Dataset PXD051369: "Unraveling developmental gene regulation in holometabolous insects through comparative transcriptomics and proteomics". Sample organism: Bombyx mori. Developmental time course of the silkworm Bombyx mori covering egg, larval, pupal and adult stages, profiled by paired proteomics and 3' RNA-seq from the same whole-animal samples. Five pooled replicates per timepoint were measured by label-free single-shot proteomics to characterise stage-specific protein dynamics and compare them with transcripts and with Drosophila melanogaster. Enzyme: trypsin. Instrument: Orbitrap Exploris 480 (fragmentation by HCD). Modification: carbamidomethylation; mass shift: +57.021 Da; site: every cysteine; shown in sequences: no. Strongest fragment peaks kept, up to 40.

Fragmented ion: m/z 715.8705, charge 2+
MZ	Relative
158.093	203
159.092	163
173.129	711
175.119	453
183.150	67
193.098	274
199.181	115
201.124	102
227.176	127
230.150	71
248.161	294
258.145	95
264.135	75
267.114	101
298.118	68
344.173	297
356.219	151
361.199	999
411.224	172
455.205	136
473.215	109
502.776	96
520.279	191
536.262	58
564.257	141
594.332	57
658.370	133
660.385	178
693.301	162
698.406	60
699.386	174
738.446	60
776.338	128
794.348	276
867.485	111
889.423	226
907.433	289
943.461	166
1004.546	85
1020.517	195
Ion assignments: no assignments
Best match: no confident match
Measured neutral mass: 1429.726 Da